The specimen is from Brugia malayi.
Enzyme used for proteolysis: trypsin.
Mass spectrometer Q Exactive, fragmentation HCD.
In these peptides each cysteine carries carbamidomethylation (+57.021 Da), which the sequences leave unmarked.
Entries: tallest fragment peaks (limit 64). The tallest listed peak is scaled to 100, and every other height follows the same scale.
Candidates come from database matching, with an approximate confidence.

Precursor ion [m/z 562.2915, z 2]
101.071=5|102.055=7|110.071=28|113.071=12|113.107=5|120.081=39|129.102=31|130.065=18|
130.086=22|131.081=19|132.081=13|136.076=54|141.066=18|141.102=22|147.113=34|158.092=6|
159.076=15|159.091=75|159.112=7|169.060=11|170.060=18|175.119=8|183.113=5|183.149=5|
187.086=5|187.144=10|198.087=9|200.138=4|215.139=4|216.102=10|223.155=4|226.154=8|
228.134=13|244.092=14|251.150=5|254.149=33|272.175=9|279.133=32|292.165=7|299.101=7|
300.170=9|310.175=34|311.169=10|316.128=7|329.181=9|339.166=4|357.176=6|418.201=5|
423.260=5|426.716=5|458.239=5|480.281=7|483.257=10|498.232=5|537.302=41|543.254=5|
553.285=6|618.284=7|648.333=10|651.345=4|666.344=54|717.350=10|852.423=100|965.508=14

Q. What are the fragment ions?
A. 147.113 y1 +K; 310.175 y2 +Y; 423.260 y3 +L; 480.281 y4 +G; 537.302 y5 +G; 666.344 y6 +E; 852.423 y7 +W; 426.716 y7^2; 965.508 y8 +I; 483.257 y8^2; 159.076 b2 +GT; 458.239 b4 +IW; 129.102 y1-18; 130.086 y1-17; 292.165 y2-18; 648.333 y6-18; 418.201 y7-17^2; 141.066 b2-18; 254.149 b3-18; 131.081 a2; 553.285 p-18^2; 187.144 TI-28 internal; 215.139 TI internal; 228.134 GGL internal; 244.092 EGG internal; 272.175 IW-28 internal; 300.170 IW internal; 316.128 WE internal; 357.176 EGGL internal; 102.055 immonium E; 136.076 immonium Y; 159.091 immonium W

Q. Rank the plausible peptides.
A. GTIWEGGLYK
Posterior probability: 99%

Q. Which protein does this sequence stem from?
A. UBIQUITIN_CONJUGAT_2 domain-containing protein (Bma-ubc-9, A0A4E9EQ86), residues 51 to 60.